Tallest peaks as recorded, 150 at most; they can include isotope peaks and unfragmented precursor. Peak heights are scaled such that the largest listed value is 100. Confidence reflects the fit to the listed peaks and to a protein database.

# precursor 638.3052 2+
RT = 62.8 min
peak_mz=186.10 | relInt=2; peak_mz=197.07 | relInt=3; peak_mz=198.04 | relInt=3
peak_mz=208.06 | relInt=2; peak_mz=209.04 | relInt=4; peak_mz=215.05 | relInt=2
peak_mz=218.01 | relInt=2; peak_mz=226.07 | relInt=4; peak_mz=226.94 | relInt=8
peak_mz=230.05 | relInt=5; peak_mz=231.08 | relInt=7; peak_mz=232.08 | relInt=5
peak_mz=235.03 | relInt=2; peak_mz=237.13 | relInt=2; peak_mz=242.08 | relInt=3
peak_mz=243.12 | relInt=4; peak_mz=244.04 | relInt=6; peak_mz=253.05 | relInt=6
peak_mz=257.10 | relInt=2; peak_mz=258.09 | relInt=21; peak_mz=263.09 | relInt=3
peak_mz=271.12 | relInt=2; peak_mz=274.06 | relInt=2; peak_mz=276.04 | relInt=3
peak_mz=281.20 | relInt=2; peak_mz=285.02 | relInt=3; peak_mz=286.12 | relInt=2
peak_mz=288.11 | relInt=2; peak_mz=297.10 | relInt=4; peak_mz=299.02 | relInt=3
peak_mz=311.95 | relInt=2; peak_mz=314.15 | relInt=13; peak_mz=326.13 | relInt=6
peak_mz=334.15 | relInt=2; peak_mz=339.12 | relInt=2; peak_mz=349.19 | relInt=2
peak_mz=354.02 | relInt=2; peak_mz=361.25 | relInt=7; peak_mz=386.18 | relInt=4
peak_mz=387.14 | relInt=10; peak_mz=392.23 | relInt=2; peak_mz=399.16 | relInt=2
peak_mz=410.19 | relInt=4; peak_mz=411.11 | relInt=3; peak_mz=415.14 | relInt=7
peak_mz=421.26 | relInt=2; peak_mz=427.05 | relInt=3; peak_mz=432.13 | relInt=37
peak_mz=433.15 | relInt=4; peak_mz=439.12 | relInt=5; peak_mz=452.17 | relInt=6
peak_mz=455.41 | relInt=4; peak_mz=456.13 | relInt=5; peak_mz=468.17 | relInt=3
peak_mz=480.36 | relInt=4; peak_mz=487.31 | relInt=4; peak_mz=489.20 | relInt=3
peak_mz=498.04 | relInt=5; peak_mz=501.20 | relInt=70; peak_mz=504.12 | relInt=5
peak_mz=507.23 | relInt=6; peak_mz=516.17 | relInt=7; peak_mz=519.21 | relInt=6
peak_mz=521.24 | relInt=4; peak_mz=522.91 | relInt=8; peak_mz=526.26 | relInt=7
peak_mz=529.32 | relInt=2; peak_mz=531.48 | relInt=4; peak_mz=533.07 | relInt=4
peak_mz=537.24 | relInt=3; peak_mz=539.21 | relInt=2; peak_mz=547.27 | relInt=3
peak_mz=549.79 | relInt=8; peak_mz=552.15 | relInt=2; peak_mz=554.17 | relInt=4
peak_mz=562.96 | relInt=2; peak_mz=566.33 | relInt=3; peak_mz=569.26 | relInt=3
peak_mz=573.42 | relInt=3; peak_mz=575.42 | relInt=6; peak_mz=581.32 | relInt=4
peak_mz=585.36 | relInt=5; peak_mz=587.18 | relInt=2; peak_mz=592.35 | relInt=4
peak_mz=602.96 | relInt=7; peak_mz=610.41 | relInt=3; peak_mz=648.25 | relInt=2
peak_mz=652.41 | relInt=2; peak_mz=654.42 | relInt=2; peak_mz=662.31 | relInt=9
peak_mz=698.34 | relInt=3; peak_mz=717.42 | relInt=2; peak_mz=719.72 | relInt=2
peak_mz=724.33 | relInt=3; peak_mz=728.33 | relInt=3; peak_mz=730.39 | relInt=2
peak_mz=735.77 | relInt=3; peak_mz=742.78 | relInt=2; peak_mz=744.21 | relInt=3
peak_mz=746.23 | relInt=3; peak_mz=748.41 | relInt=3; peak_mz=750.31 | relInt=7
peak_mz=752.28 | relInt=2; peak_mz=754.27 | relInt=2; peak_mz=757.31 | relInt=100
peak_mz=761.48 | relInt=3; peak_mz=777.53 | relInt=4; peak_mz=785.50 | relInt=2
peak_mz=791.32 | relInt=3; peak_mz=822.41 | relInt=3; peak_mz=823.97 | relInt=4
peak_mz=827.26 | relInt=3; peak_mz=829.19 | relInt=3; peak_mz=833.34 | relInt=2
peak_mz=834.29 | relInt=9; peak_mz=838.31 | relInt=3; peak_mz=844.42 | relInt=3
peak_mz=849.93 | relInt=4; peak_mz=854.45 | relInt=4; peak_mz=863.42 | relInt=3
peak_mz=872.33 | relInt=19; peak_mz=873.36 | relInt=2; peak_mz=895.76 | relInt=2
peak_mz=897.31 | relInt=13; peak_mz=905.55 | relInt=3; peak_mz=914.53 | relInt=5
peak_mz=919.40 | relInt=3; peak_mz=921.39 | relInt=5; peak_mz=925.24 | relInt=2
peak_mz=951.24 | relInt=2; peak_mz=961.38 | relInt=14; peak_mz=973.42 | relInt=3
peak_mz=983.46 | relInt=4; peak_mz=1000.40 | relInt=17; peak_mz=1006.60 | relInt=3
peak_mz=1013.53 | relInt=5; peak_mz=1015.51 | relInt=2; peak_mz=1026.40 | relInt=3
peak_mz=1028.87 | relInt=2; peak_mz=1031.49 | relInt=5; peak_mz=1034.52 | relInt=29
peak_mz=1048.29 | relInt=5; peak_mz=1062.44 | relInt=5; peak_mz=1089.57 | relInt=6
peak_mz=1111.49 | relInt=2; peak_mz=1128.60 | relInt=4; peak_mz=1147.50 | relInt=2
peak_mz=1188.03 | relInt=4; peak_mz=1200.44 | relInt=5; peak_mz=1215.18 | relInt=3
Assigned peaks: 432.13 -> y4, 757.31 -> y7, 872.33 -> y8, 1000.40 -> y9, 276.04 -> b2, 519.21 -> b4, 844.42 -> b7, 415.14 -> y4-17, 258.09 -> b2-18, 386.18 -> b3-18, 387.14 -> b3-17, 827.26 -> b7-17, 897.31 -> b8-18, 1026.40 -> b9-18, 501.20 -> b4-18 or y9^2, 433.15 -> y4 13C, 873.36 -> y8 13C
Rank 1: QFQDPEVAEGR
Confidence: confident
Alternative assignments: n/a
Modified residues: none
Elemental formula: C54H82N16O20
Monoisotopic mass: 1274.5891 Da
Mass error: +5.3 ppm
Intensity explained: 38%
Cleavages seen: 4 of 10
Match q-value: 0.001
Order not fixed by the main ion series: Q1-F2, P5-V7, A8-R11

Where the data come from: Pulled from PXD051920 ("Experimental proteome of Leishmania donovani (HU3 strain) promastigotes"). Sample: Leishmania donovani. The enzyme used for digestion was trypsin. Acquired on LTQ Orbitrap Velos. Fragment m/z values are accurate only to about 0.5.